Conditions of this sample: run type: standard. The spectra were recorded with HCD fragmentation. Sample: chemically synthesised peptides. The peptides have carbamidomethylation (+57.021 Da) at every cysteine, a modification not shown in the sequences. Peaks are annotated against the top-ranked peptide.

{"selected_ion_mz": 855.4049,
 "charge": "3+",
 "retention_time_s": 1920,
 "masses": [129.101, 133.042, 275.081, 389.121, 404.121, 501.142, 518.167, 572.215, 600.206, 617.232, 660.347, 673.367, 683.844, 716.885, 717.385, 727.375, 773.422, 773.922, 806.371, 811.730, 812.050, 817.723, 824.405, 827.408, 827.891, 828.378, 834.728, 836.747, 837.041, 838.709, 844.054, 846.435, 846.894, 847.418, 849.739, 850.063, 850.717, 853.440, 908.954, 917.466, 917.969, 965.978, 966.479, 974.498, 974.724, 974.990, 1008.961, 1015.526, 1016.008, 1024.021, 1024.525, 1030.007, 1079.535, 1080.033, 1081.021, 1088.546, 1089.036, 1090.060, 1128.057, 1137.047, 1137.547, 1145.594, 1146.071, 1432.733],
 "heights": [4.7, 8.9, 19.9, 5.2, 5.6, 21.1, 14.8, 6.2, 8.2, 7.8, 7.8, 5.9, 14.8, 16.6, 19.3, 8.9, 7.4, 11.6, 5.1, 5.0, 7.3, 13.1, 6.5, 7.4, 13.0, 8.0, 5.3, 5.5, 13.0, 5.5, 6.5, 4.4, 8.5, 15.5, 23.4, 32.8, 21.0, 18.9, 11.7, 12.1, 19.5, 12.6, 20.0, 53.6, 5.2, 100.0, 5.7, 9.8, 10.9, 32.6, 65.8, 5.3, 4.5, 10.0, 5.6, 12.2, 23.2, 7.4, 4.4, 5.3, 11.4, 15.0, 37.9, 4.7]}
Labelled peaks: 660.347 is y5+ | 773.422 is y6+ +I | 673.367 is y11++ | 1432.733 is y12+ +S | 716.885 is y12++ | 853.440 is y14++ +CL | 917.466 is y15++ +Q | 974.498 is y16++ +N | 1024.021 is y17++ +V | 1088.546 is y18++ +E | 275.081 is b3+ +GGC | 389.121 is b4+ +N | 518.167 is b5+ +E | 617.232 is b6+ +V | 129.101 is y1-H2O+ | 908.954 is y15-NH3++ | 965.978 is y16-NH3++ | 1015.526 is y17-NH3++ | 1079.535 is y18-H2O++ | 1080.033 is y18-NH3++ | 1137.047 is y19-NH3++ | 501.142 is b5-NH3+ | 600.206 is b6-NH3+ | 849.739 is precursor-NH3+++ | 404.121 is int(CNE) | 133.042 is imm. C(cam) | 717.385 is y12++ 13C | 917.969 is y15++ 13C | 966.479 is y16-NH3++ 13C | 1024.525 is y17++ 13C | 1137.547 is y19-NH3++ 13C
Peptide candidates:
#1 GGCNEVNQCLSTTQNKIFQTHK	good
Formula: C105H170N34O37S2
Monoisotopic mass: 2563.1908 Da
Precursor error: +0.8 ppm
Matched intensity: 52%
Measured neutral mass: 2563.193 Da
Order not fixed by the main ion series: G1-C3, C9-L10, T12-K16, F18-K22